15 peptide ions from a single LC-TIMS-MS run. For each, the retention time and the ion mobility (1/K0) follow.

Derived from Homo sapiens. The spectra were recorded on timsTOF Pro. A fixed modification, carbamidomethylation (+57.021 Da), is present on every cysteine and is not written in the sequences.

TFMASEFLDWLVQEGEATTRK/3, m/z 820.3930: 114.9 min, 1/K0 1.010
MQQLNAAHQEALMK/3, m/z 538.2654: 48.1 min, 1/K0 0.838
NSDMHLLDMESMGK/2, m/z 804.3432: 73.3 min, 1/K0 1.012
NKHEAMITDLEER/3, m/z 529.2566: 44.3 min, 1/K0 0.774
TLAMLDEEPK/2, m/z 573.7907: 61.3 min, 1/K0 0.856
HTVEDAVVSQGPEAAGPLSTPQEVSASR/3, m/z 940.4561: 73.5 min, 1/K0 0.963
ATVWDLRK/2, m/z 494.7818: 47.8 min, 1/K0 0.830
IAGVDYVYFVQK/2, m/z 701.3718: 86.8 min, 1/K0 0.965
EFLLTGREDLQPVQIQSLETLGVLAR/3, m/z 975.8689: 108.4 min, 1/K0 1.040
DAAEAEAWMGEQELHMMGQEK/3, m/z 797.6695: 94.3 min, 1/K0 0.962
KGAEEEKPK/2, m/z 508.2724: 12.0 min, 1/K0 0.839
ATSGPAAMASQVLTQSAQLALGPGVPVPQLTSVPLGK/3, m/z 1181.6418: 114.5 min, 1/K0 1.183
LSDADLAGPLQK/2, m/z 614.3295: 63.2 min, 1/K0 0.899
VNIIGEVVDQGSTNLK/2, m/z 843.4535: 89.6 min, 1/K0 1.067
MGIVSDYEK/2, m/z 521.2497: 50.7 min, 1/K0 0.856